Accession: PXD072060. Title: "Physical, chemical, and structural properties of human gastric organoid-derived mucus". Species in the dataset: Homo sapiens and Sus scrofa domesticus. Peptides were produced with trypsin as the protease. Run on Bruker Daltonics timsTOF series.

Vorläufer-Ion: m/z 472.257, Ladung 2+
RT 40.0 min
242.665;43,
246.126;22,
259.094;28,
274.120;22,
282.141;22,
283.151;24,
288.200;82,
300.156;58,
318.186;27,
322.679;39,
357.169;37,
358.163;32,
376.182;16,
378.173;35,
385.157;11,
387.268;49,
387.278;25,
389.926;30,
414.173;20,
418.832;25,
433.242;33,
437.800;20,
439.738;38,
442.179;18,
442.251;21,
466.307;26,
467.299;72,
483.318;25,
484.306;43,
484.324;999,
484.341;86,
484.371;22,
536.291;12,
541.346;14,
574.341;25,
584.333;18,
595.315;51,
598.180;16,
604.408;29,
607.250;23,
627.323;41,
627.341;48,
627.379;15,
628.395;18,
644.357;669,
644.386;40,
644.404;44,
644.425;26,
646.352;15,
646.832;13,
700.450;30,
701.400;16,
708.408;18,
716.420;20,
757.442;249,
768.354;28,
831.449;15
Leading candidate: GELC[Carbamidomethyl]PVLR (very strong)
Share of listed intensity explained: 67%
Cleavages seen: 5 of 7
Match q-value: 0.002
Protein's organism: Sus scrofa
Order not fixed by the main ion series: G1-E2, L7-R8
Annotated peaks: 288.200 y2 | 387.268 y3 | 484.324 y4 | 242.665 y4++ | 644.357 y5 | 322.679 y5++ | 757.442 y6 | 300.156 b3 | 467.299 y4-NH3 | 627.323 y5-NH3 | 282.141 b3-H2O | 442.179 b4-H2O | 246.126 int. LC[Carbamidomethyl]-CO | 274.120 int. LC[Carbamidomethyl]